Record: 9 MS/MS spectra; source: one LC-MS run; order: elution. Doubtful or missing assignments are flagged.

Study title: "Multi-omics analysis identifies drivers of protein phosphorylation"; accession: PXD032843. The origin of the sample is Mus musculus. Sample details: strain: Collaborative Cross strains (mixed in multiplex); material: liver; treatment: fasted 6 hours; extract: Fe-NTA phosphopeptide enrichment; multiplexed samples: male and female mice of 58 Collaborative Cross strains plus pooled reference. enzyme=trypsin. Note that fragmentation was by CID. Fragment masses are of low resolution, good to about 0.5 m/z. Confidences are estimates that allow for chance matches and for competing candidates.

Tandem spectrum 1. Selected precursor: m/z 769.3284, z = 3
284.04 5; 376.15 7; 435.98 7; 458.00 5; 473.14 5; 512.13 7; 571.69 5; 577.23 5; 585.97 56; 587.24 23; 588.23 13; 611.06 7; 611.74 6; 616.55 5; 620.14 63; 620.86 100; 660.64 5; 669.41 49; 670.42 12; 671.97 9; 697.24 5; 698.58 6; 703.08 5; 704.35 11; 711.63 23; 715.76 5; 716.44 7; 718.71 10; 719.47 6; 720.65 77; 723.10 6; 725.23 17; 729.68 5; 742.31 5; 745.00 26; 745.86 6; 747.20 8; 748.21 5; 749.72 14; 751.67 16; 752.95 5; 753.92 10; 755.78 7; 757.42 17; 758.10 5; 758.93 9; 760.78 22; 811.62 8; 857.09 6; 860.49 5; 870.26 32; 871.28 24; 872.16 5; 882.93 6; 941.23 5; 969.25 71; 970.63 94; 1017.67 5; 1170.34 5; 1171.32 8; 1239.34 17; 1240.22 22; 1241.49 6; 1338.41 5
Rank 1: [TMT6plex]-DLEPGEVPSDS[Phospho]DEDAEHR
ID confidence: 75%
Other candidates: [TMT6plex]-DLEPGEVPS[Phospho]DSDEDAEHR 20%
Labelled peaks under the best match: y10²⁺ 620.86 | b7 969.25 | y11²⁺ or b11-H3PO4²⁺ 669.41 | b6 870.26 | b3 587.24 | y10 1240.22 | y11-H3PO4 1239.34 | y12²⁺ or b11²⁺ 718.71 | y14²⁺ 811.62 | y4 512.13 | y15²⁺ 860.49 | y10-H3PO4²⁺ 571.69 | y12-H3PO4 1338.41 | b2 458.00 | b17-H3PO4²⁺ 1017.67

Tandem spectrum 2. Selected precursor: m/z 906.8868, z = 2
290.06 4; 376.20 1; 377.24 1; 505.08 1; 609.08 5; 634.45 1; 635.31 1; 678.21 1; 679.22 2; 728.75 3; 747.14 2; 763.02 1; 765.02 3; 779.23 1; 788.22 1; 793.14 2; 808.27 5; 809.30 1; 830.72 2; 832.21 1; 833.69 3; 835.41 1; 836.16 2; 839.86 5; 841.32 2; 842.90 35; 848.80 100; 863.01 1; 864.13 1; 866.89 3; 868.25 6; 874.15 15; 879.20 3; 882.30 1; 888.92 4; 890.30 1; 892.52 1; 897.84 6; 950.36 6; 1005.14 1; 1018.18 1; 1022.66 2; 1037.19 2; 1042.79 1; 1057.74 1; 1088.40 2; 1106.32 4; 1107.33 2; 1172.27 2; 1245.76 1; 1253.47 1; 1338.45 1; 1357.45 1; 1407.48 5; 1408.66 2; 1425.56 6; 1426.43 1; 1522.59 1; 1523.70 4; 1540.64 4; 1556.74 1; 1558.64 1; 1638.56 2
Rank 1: [TMT6plex]-FSSQEAASS[Phospho]FGDDR
ID confidence: 90%
Other candidates: [TMT6plex]-FSSQEAAS[Phospho]SFGDDR 5%
Elemental formula: C70[13C]4H111N19[15N]O31P | Explained intensity: 21%
Labelled peaks under the best match: precursor-H2O²⁺ 897.84 | b7 950.36 | b12-H3PO4 1425.56 | b5 808.27 | y5 609.08 | b12 1523.70 | b13-H3PO4 1540.64 | b9-H3PO4 1106.32 | y2 290.06 | y7-H3PO4 765.02 | b6 879.20 | b9-H3PO4+i 1107.33 | y8-H3PO4 836.16 | y6-H3PO4 678.21 | b10-H3PO4 1253.47 | b12-H3PO4+i 1426.43 | y13-H3PO4 1338.45 | b5+i 809.30

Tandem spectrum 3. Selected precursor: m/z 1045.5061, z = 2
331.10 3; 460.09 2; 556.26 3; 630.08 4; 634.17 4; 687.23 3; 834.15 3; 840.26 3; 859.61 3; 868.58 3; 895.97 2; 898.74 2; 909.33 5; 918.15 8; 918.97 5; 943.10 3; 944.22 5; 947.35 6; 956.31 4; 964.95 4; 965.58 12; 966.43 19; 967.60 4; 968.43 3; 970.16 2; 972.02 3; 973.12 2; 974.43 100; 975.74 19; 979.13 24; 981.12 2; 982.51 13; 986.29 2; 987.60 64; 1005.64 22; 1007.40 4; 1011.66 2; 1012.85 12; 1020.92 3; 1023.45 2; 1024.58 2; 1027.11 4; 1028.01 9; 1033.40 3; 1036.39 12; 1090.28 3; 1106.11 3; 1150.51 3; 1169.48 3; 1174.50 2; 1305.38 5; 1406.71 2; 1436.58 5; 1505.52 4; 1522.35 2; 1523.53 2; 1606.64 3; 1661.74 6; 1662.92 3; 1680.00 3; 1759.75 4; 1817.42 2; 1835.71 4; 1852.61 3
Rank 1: [TMT6plex]-RTS[Phospho]MGGTQQQFVEGVR
ID confidence: 60%
Other candidates: [TMT6plex]-RT[Phospho]SMGGTQQQFVEGVR 30%
Labelled peaks under the best match: b7-H2O 982.51 | precursor-H2O²⁺ 1036.39 | b13-H3PO4 1661.74 | y13 1436.58 | y14-H3PO4 1505.52 | b13 1759.75 | b13-H3PO4+i 1662.92 | b4-H3PO4 687.23 | y15-H3PO4 1606.64 | y3 331.10 | b3-H3PO4 556.26 | y10-NH3 1174.50 | y4 460.09

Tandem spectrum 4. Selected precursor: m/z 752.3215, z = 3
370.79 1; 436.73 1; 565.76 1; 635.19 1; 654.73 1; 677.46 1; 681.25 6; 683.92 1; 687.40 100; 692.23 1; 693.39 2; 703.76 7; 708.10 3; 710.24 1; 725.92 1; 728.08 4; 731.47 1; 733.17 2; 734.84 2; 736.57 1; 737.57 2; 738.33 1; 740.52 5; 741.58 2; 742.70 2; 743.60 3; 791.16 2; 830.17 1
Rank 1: [TMT6plex]-GLLYDS[Phospho]S[Phospho]EEDEERPAR
ID confidence: 85%
Other candidates: anything else 15%
Elemental formula: C85[13C]4H142N23[15N]O40P2 | Explained intensity: 0%
Labelled peaks: no ion series assigned

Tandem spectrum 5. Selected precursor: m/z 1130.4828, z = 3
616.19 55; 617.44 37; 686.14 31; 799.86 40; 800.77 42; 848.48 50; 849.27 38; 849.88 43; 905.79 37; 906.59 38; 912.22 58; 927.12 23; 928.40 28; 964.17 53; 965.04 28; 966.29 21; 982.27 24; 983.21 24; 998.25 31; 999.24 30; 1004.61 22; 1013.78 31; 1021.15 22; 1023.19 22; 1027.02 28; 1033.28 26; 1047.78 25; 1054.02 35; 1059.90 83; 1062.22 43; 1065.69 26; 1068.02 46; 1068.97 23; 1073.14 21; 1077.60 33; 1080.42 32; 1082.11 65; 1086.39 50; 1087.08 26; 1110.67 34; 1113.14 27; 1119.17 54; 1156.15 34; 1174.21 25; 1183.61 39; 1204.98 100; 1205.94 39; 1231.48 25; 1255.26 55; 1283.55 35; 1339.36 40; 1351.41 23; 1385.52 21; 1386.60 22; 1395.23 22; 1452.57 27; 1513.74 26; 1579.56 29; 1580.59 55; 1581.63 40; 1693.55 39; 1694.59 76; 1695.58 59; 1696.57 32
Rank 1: [TMT6plex]-GDGGST[Phospho]PTPGDSLQNPDTASEALS[Phospho]EPESQR
ID confidence: 30%
Other candidates: [TMT6plex]-GDGGS[Phospho]TPTPGDSLQNPDTASEALS[Phospho]EPESQR 20%; [TMT6plex]-GDGGST[Phospho]PTPGDSLQNPDTAS[Phospho]EALSEPESQR 10%; [TMT6plex]-GDGGSTPT[Phospho]PGDSLQNPDTASEALS[Phospho]EPESQR 5%; anything else 35%
Labelled peaks under the best match: y22²⁺ 1204.98 | y7 912.22 | y5 616.19 | y23²⁺ 1255.26 | b15 1693.55 | y16²⁺ 905.79 | y21²⁺ 1156.15 | b6-H3PO4 686.14 | b14 1579.56 | b8 982.27 | y19-H3PO4²⁺ 1021.15 | y13-H3PO4 1386.60 | y25-NH3²⁺ or y25-H2O²⁺ 1385.52

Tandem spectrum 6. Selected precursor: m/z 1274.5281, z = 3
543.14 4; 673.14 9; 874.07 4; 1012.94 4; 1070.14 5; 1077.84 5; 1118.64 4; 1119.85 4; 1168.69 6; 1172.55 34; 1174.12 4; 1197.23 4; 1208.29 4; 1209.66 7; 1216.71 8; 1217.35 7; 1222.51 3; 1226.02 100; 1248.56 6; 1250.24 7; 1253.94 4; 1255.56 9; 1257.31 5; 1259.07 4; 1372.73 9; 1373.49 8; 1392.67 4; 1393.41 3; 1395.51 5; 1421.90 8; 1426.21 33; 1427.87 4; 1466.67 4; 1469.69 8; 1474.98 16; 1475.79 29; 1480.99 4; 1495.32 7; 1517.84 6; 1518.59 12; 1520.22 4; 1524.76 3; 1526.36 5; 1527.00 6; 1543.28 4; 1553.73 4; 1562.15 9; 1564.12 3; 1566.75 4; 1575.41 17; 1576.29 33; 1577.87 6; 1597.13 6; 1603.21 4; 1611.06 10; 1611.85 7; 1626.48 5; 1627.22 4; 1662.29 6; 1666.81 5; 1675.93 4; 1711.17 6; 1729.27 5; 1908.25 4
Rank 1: [Acetyl]-MEVAEANSPT[Phospho]EEEEEEEEEGEETISEPRPHTR
ID confidence: 40%
Other candidates: [Acetyl]-MEVAEANSPTEEEEEEEEEGEETIS[Phospho]EPRPHTR 15%; [Acetyl]-MEVAEANS[Phospho]PTEEEEEEEEEGEETISEPRPHTR 15%; [Acetyl]-MEVAEANSPTEEEEEEEEEGEETISEPRPHT[Phospho]R 10%; anything else 20%
Labelled peaks under the best match: y23²⁺ 1426.21 | y26²⁺ 1575.41 | y24²⁺ 1474.98 | y25²⁺ 1518.59 | y27²⁺ 1611.06 | b6 673.14 | y27-H3PO4²⁺ 1562.15 | b31³⁺ 1216.71 | b24²⁺ 1421.90 | y28-H3PO4²⁺ 1626.48 | y26-H3PO4²⁺ 1526.36 | b26-H3PO4²⁺ 1480.99 | y17²⁺ 1012.94 | b12-NH3 1393.41

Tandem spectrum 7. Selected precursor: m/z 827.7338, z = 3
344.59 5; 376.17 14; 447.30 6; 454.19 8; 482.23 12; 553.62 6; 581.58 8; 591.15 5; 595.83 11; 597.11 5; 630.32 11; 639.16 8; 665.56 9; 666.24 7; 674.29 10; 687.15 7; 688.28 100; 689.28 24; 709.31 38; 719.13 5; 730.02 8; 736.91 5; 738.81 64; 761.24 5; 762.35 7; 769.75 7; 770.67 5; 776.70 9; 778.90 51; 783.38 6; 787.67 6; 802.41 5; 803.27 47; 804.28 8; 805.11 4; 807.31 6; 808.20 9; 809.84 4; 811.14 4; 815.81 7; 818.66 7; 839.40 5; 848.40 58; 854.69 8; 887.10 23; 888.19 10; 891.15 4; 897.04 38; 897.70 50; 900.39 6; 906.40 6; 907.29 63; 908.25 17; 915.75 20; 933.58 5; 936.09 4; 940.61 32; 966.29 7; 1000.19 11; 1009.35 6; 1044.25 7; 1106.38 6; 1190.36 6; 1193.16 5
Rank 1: [TMT6plex]-HDPSLQPWSAS[Phospho]YDPGSAK[TMT6plex]
ID confidence: 70%
Other candidates: [TMT6plex]-HDPSLQPWS[Phospho]ASYDPGSAK[TMT6plex] 30%
Labelled peaks under the best match: y5 688.28 | b6 907.29 | b13-H3PO4²⁺ 848.40 | b13²⁺ 897.70 | y6 803.27 | b11-H3PO4²⁺ 709.31 | y5+i 689.28 | y1 376.17 | b2 482.23 | b9-H2O²⁺ 630.32 | b8²⁺ 595.83 | y16²⁺ 1000.19 | b9²⁺ 639.16 | a2 or b6²⁺ 454.19 | y6+i 804.28 | b4 666.24 | y7 966.29 | y9-H3PO4 1106.38 | b8 1190.36 | y2 447.30 | y9-H3PO4²⁺ 553.62 | y12²⁺ 787.67 | b5-H2O 761.24 | y4 591.15 | y10-H3PO4²⁺ 597.11

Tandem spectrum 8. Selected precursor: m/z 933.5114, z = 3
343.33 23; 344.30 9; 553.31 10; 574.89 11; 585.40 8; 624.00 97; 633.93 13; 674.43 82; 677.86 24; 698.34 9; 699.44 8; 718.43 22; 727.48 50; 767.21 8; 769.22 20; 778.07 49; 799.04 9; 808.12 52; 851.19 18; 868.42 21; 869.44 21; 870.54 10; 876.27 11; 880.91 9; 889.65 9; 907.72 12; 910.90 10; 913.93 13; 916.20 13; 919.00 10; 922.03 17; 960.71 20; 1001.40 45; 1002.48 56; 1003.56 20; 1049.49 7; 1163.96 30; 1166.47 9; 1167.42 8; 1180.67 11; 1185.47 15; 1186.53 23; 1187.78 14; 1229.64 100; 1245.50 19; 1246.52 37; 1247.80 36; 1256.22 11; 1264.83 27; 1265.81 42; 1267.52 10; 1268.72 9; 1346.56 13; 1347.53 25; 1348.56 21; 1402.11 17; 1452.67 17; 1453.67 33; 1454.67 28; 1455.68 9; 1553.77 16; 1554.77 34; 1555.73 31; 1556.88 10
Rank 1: [TMT6plex]-ELILSSEPSPAVTPVT[Phospho]PTTLIAPR
ID confidence: 95%
Elemental formula: C120[13C]4H210N28[15N]O41P | Explained intensity: 16%
Labelled peaks: b7 1001.40 | y22²⁺ 1163.96 | y3 343.33 | y8 868.42 | y11 1245.50 | y16²⁺ 851.19 | b12 1452.67 | b13 1553.77 | b9 1185.47 | y12 1346.56 | b4 698.34 | b3 585.40 | y9 1049.49

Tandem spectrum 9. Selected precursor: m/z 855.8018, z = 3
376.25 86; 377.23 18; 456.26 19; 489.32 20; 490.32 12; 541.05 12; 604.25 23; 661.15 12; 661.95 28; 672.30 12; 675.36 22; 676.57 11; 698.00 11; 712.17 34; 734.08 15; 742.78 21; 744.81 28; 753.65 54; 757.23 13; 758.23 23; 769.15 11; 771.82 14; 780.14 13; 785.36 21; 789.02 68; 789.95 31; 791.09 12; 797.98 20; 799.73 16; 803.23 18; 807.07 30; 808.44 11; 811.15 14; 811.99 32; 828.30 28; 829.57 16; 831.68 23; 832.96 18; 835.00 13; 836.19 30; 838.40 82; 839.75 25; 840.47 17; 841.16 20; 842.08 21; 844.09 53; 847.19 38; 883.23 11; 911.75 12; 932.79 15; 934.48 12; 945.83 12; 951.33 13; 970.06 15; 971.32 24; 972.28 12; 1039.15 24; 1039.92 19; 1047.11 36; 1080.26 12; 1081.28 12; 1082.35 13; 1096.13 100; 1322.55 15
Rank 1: [TMT6plex]-LLPDAVLEQLTTAS[Phospho]EADIK[TMT6plex]
ID confidence: 80%
Other candidates: [TMT6plex]-LLPDAVLEQLTT[Phospho]ASEADIK[TMT6plex] 15%
Labelled peaks under the best match: y1 376.25 | b6 838.40 | b13-H2O²⁺ 789.02 | b11²⁺ 712.17 | y6 971.32 | b17²⁺ 1039.15 | y3 604.25 | y4 675.36 | y2 489.32 | b13²⁺ 797.98 | b2 456.26 | y1+i 377.23 | b15²⁺ 945.83 | y6+i 972.28